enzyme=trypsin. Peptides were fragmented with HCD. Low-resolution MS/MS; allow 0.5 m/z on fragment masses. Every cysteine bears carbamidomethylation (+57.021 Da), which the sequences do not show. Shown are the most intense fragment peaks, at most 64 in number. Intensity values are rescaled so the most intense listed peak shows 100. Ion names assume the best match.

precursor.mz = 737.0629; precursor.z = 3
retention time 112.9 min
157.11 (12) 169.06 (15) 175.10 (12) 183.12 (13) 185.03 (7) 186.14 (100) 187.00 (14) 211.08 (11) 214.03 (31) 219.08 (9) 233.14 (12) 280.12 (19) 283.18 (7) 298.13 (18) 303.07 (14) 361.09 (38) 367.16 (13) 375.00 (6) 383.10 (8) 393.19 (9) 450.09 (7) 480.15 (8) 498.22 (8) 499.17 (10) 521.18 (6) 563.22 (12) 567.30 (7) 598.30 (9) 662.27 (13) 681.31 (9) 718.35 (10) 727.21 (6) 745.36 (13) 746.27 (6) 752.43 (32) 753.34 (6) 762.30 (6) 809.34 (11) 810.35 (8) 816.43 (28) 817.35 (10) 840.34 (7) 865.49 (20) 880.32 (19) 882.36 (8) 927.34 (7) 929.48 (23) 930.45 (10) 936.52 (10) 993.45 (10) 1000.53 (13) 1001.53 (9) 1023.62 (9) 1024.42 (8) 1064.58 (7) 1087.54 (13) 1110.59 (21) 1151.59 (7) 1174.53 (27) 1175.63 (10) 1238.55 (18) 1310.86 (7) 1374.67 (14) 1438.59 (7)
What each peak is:
175.10 y1
303.07 y3
450.09 y4
563.22 y5
662.27 y6
809.34 y7
880.32 y8
993.45 y9
1064.58 y10
1151.59 y11
1238.55 y12
1438.59 y14
214.03 b2
361.09 b3
157.11 y1-H2O
567.30 y11-H2O++
840.34 b8-H2O
186.14 a2
Peptide: NVFISPLSISSALAM[Oxidation]VLM[Oxidation]GAR
Chance of being right: 50%
Other candidates: NVFISPLSLSSALAM[Oxidation]VLM[Oxidation]GAR 50%
I/L variants: identical fragment masses.
Measured neutral mass: 2208.167 Da